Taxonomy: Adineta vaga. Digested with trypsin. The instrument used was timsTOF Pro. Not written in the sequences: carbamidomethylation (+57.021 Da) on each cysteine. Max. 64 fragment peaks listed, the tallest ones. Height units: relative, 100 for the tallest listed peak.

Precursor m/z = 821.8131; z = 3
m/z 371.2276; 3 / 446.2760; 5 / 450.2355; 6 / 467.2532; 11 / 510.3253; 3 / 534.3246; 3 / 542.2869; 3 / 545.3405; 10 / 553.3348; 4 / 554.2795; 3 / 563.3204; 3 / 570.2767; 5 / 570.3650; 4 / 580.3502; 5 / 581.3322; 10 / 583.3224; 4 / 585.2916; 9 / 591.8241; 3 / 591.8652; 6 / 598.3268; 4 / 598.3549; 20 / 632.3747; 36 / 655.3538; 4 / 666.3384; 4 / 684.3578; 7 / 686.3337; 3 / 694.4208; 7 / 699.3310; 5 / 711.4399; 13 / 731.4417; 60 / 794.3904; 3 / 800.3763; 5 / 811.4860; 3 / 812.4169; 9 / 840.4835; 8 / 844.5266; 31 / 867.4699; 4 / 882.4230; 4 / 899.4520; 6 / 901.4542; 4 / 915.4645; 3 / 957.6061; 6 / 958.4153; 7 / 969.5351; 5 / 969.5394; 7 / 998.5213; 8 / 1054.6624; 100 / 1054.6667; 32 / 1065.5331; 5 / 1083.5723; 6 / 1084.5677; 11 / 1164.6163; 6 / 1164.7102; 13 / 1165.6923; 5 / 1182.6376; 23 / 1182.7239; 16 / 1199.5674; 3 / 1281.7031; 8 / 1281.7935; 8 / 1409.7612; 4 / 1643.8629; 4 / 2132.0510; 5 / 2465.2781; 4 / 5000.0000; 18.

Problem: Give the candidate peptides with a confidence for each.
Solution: GLISNILEENVVQPLLVSVSAIR - confident, 99%

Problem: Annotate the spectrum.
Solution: 371.2276 [b4+], 446.2760 [y4+], 510.3253 [PLLVS internal], 545.3405 [y5+], 570.3650 [a6+], 580.3502 [b6-H2O+], 581.3322 [b6-NH3+], 591.8652 [y11++], 598.3549 [b6+], 632.3747 [y6+], 694.4208 [b7-NH3+], 711.4399 [b7+], 731.4417 [y7+], 840.4835 [b8+], 844.5266 [y8+], 957.6061 [y9+], 969.5351 [b9+], 1054.6624 [y10+], 1083.5723 [b10+], 1164.6163 [b11-H2O+], 1164.7102 [y11-H2O+], 1165.6923 [y11-NH3+], 1182.6376 [b11+], 1182.7239 [y11+], 1281.7031 [b12+], 1281.7935 [y12+], 1409.7612 [b13+]

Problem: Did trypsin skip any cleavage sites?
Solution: None.

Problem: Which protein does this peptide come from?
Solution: T-complex protein 1 subunit delta (EDS130_LOCUS16495, A0A814J6Q6, Adineta ricciae), residues 507 to 529 (not unique: other genes encoding it, 4).

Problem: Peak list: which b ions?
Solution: b4, b6, b7, b8, b9, b10, b11, b12 and b13.